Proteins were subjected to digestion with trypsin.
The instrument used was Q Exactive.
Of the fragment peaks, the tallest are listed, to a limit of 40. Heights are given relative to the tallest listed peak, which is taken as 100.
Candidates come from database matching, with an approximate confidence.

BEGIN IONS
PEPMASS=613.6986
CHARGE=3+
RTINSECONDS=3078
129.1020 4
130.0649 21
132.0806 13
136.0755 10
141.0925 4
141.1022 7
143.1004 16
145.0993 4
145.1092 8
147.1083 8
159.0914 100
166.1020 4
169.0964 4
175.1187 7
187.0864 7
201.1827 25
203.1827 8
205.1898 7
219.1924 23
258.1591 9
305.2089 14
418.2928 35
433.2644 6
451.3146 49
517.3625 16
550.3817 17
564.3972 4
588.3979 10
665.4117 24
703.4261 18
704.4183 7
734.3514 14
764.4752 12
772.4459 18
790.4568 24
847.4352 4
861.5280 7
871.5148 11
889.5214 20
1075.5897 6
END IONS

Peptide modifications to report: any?
Affirmative: an iTRAQ 8-plex tag on the N-terminus and an iTRAQ 8-plex tag on K11.

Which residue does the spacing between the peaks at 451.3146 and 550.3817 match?
The difference is 99.0671, which corresponds to valine (V), residue mass 99.0684.

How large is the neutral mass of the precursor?
(m/z − 1.00728) × 3 = 1838.074 Da.

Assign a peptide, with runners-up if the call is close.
{"(+304.21)-IVADSVWVDVK(+304.21)": "99%"}

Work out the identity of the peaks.
159.0914 [W immonium], 305.2089 [intact tag], 418.2928 [b1], 451.3146 [y1], 517.3625 [b2], 550.3817 [y2], 588.3979 [b3], 665.4117 [y3], 703.4261 [b4], 764.4752 [y4], 772.4459 [b5-H2O], 790.4568 [b5], 861.5280 [a6], 871.5148 [b6-H2O], 889.5214 [b6]

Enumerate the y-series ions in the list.
y1, y2, y3 and y4.

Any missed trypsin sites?
No.

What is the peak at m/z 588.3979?
Assignment for m/z 588.3979: b3, i.e. the first 3 residues (IVA), charge 1+.

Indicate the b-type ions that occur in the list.
b1, b2, b3, b4, b5 and b6.